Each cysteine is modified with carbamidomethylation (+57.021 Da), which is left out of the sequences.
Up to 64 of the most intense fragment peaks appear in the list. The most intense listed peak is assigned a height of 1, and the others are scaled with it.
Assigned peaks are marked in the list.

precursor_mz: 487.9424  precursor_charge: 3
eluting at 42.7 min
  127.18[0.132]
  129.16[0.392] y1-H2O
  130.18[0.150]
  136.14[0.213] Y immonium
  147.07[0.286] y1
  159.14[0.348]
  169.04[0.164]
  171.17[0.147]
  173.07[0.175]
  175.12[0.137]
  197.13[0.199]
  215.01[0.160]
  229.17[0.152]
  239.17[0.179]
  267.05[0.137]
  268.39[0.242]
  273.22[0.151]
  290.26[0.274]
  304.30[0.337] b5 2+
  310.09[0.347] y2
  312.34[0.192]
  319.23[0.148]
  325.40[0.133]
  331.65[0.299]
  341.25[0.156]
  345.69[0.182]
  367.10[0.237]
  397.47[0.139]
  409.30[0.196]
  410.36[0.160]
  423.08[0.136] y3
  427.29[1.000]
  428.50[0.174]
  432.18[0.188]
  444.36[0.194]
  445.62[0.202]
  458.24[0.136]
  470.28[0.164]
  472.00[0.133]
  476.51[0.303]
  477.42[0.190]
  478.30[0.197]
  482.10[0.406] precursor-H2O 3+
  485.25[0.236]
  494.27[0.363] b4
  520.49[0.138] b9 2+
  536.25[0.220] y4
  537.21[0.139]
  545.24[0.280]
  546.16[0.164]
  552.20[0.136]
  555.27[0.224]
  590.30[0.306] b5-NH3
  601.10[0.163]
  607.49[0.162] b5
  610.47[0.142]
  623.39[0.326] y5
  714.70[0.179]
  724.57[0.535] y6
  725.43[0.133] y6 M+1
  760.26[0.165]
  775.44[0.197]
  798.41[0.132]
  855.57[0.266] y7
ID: KVHEIMTSLLYK [low, 50%]; else KVHEIMTSLIYK [low, 50%]

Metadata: The sample was sourced from Methylorubrum extorquens PA1. Conditions of this sample: strain: PA1; material: bacterial cells; setting: in planta (Arabidopsis thaliana phyllosphere). The protein sample was treated with trypsin for digestion. The mass spectrometer used was Orbitrap Fusion, with HCD as the fragmentation method. Fragments were measured at unit resolution, so match them within 0.5 m/z.